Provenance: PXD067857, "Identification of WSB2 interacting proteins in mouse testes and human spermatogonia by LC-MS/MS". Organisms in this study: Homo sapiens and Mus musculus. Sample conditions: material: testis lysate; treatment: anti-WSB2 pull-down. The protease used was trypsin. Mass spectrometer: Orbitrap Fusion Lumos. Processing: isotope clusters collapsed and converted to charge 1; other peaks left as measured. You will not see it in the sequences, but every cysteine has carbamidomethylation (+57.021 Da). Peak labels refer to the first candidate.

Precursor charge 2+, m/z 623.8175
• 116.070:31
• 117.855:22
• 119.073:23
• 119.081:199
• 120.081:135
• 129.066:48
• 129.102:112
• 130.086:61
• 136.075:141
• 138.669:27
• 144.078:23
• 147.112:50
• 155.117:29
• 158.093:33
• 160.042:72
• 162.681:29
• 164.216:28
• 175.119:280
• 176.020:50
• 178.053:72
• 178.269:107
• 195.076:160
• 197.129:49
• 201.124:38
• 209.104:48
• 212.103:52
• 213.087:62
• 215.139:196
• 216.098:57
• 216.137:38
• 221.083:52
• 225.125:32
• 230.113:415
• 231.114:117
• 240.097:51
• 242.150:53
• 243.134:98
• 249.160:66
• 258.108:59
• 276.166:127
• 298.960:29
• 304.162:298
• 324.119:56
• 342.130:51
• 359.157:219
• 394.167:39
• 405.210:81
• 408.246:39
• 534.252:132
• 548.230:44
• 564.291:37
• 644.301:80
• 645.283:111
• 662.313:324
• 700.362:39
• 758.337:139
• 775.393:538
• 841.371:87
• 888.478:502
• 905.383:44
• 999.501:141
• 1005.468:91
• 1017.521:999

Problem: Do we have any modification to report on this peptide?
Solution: Negative.

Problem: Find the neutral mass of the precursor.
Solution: (m/z − 1.00728) × 2 = 1245.620 Da.

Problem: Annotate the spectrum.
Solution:
175.12,y1
276.17,y2
405.21,y3
534.25,y4
662.31,y5
775.39,y6
888.48,y7
1017.52,y8
230.11,b2
359.16,b3
158.09,y1-NH3
644.30,y5-H2O
645.28,y5-NH3
999.50,y8-H2O
564.29,y9-H2O 2+
212.10,b2-H2O
213.09,b2-NH3
342.13,b3-NH3
215.14,int EL-CO
225.13,int EL-H2O
240.10,int QE-H2O
242.15,int LQ
243.13,int EL
258.11,int QE

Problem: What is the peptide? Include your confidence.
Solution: TQELLQEETR 0.99